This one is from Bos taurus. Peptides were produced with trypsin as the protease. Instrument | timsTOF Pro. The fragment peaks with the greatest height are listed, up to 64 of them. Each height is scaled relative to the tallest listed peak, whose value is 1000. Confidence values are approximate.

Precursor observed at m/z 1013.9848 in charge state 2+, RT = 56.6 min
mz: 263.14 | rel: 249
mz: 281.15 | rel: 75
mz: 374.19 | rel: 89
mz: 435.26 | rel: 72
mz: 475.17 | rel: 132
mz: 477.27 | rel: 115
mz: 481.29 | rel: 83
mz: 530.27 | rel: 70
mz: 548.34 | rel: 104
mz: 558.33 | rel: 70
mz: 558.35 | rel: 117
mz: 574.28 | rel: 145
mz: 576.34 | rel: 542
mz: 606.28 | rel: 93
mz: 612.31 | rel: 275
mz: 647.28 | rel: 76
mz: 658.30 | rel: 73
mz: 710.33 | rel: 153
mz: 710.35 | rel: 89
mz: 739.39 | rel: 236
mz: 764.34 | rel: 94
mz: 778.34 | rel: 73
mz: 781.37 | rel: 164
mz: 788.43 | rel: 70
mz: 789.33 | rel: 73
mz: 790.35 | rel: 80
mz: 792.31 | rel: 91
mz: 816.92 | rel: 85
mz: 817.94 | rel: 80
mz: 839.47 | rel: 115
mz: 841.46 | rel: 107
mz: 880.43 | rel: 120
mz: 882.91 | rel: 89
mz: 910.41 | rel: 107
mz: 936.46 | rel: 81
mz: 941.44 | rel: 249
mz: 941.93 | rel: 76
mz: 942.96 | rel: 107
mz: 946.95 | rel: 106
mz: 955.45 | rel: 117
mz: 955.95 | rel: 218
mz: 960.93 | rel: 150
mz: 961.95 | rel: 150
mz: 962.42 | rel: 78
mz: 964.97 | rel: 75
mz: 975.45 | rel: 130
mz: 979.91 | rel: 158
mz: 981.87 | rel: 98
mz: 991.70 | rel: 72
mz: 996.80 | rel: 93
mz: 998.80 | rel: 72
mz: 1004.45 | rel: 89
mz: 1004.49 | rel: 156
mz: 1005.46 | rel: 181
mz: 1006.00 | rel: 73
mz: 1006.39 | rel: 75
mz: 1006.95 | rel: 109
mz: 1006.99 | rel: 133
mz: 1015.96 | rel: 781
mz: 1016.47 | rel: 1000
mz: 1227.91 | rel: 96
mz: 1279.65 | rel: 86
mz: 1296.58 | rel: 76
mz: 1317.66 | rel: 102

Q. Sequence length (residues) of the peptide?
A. 17 residues in total.

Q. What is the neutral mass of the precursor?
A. Result 2025.955 Da; calc: (m/z − 1.00728) × 2.

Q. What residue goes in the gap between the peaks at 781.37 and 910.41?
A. That is a gap of 129.04, so it matches glutamate (E) (residue mass 129.04).

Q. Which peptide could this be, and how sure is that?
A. YVSLIYTNYEAGKEDYV [0.99]

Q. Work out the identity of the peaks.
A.
m/z 281.15: y2 +YV
m/z 710.33: y6
m/z 781.37: y7 +A
m/z 910.41: y8 +E
m/z 882.91: y15(2+)
m/z 263.14: b2 +YV
m/z 576.34: b5 +SLI
m/z 739.39: b6 +Y
m/z 1317.66: b11
m/z 955.45: b16(2+)
m/z 764.34: y7-NH3
m/z 558.33: b5-H2O
m/z 946.95: b16-NH3(2+)
m/z 548.34: a5
m/z 1005.46: p-NH3(2+)
m/z 477.27: int(SLIY)
m/z 955.95: b16(2+) iso1

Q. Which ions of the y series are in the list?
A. y2, y6, y7, y8 and y15.

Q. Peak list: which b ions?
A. b2, b5, b6, b11 and b16.

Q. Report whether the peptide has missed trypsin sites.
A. 1, on the C-terminal side of K13.